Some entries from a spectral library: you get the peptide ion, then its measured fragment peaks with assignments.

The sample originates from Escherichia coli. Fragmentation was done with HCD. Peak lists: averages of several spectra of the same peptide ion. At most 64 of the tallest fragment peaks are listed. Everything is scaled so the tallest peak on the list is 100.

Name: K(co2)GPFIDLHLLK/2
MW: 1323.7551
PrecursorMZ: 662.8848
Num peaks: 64
101.072 12
102.056 9
110.073 49 immonium H
120.082 35 immonium F
127.088 9
129.104 100 y1-18
130.087 14 y1-17
136.077 18
141.104 15
143.119 61
147.114 34 y1
155.083 45
159.093 20
167.094 9
171.078 6
173.093 8
175.120 12
187.146 67
197.166 5
212.105 6 b2-18
215.140 12
216.099 9
217.134 6
228.137 5
242.188 67 y2-18
245.130 5
260.199 26 y2
266.126 10
270.183 33
302.153 10 internal GPF
317.115 9
341.221 53
365.195 8
366.180 7 internal DLH
373.285 15 y3
428.233 14
440.291 17
456.227 7 b4-18
467.746 15 b8-18^2
476.259 5
510.347 7 y4
541.316 10
549.324 8
560.343 7
623.429 14 y5
640.896 7
653.885 11 precursor-18^2
684.338 10 b6-18
738.458 21 y6
780.408 7
786.395 62
797.427 9 b7-18
851.543 13 y7
885.465 17
893.492 9
934.486 15 b8-18
984.536 13
998.606 9 y8
1006.570 7
1021.584 6
1055.572 36
1095.665 7 y9
1152.686 14 y10
1154.659 5
Estimated probability: 0.99

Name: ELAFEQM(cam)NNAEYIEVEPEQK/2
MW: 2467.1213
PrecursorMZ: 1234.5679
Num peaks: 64
212.103 4
215.139 5 a2
243.133 8 b2
257.160 7 y2-18
258.144 8 y2-17
275.171 14 y2
277.117 5 internal FE
284.197 5
296.160 5 b3-18
314.170 14 b3
355.161 13 internal PEQ
461.239 4 b4
483.257 5 y4-18
484.247 4
501.266 100 y4
590.282 5 b5
612.298 15 y5-18
630.309 26 y5
718.340 4 b6
729.378 13 y6
800.399 6
801.385 5
818.402 15
840.406 4 y7-18
858.419 23 y7
878.408 5
915.425 5
932.448 8
971.504 11 y8
1011.446 5
1012.439 6
1025.477 4
1029.461 11
1060.995 5
1098.615 10
1100.477 5
1134.569 12 y9
1154.498 5
1165.039 5
1173.053 5
1173.549 14
1174.528 4
1182.057 16
1212.517 6
1229.542 8
1263.606 10 y10
1334.647 22 y11
1375.582 5
1392.607 7
1431.664 6 y12-17
1448.691 6 y12
1488.665 4
1505.690 6
1528.683 4
1545.710 5 y13-17
1562.723 5 y13
1628.747 8
1634.733 5
1733.802 5
1756.807 7
1845.831 5
1862.849 7
1902.869 5
1905.924 9
Estimated probability: 0.99

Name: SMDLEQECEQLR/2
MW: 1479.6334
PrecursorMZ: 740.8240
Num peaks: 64
110.072 31
120.081 60
129.102 46
130.086 16
136.076 62
143.081 37
147.113 34
157.097 13
169.133 24
175.119 63 y1
183.149 19
185.092 17
185.128 14
185.164 13
186.087 12
187.107 9
187.143 19
191.085 51 a2
197.128 29
199.107 18
199.180 100
200.139 9
201.123 42
213.159 9
215.139 23
217.098 11
219.079 33 b2
227.102 26
227.175 44
228.133 10
229.097 9
229.118 17
230.113 16
233.128 17
244.129 10
261.122 21
262.118 64
268.164 11
284.124 14
286.176 10
314.134 18
326.171 31
334.106 74 b3
361.187 27
437.214 37
512.289 12
648.315 24 y5
682.354 22
720.327 36
773.406 32
777.352 26 y6
878.471 11
888.396 12
905.413 45 y7
935.419 27
936.448 25
937.467 10
992.496 28
1006.455 34
1034.457 42 y8
1064.528 13
1119.542 27
1147.537 12 y9
1262.561 26 y10
Estimated probability: 0.99

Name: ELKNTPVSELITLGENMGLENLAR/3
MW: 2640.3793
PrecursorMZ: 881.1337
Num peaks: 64
187.071 7 internal GE
187.144 8
188.103 33 internal NT-28
197.128 10 internal PV
216.098 33 internal NT
227.176 4 internal LI
246.156 16 y2
284.160 4 internal PVS
301.114 8 internal GEN
353.248 6
359.239 5 y3
371.258 4
389.268 6
395.191 5
412.218 4 internal NTPV
413.202 9 internal PVSE
469.253 4
473.284 19 y4
498.293 4
515.246 6
526.286 19 internal PVSEL
602.328 35 y5
610.281 4
616.379 5
639.372 19 internal PVSELI
642.825 4
706.370 8
715.410 14 y6
722.411 15
723.371 11
724.362 9
742.382 5
772.430 100 y7
786.471 3
835.488 8
836.458 10
837.440 9
853.504 4
854.466 11
876.476 5
886.971 6 y16^2
887.461 17
903.470 23 y8
919.481 4
920.479 5
933.456 8
937.493 13
955.508 8
1017.516 25 y9
1028.537 6 y19^2
1046.535 11
1050.573 6
1119.608 5
1125.594 10
1145.605 5
1146.561 14 y10
1186.547 11 y11-17
1203.578 60 y11
1236.607 7
1316.660 13 y12
1347.723 4
1400.685 3 y13-17
1417.712 20 y13
1530.787 6 y14
Estimated probability: 0.99